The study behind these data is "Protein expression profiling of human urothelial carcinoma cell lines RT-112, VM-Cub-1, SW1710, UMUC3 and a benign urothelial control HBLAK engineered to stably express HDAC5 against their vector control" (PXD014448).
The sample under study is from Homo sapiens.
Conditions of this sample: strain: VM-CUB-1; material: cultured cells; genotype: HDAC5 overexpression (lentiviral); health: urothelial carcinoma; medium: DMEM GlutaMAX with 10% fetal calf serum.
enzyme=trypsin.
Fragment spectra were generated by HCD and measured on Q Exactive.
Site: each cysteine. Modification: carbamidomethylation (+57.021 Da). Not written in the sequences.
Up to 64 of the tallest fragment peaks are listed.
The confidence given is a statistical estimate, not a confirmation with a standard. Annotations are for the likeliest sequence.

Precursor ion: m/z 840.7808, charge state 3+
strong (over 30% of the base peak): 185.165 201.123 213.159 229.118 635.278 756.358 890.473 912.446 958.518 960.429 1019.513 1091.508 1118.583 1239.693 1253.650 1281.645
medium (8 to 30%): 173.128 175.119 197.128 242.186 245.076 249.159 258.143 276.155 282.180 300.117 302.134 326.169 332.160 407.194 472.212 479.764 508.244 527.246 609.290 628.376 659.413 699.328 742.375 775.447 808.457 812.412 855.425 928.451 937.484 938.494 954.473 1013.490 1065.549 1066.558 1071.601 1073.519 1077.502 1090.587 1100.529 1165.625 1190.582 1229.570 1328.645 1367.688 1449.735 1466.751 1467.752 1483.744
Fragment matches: [(659.413, "y6"), (958.518, "y9"), (479.764, "y9²⁺"), (1071.601, "y10"), (1239.693, "y12"), (628.376, "b6"), (775.447, "b7"), (890.473, "b8"), (1019.513, "b9"), (1118.583, "b10"), (1281.645, "b11"), (1449.735, "b13"), (1090.587, "a10"), (1253.650, "a11"), (282.180, "int(PAL)"), (300.117, "int(PSD)"), (302.134, "int(SDV)"), (332.160, "int(YPA)"), (527.246, "int(PSDVQ)")]
What it could be:
  RLLSSAFDEVYPALPSDVQTAIK | 90%
Elemental formula: C114H182N28O36
Theoretical neutral mass: 2519.3272 Da
Share of listed intensity explained: 38%
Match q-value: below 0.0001
From protein: Importin-5 (IPO5, O00410)
Location: 68-90
Precursor neutral mass: 2519.321 Da
Residues whose order the peaks leave open: R1-A6, P12-A13, P15-D17, V18-K23
Probably co-isolated: IKWGDAGAEYVVESTGVFTTMEK, charge 3, m/z 840.08; its peaks: b2 242.186, y2 276.155, y3 407.194, y4 508.244, y5 609.290, y6 756.358, y7 855.425, y8 912.446, b9 928.451, y9 1013.490, b10 1091.508, y10 1100.529, b11 1190.582, y11 1229.570, y12 1328.645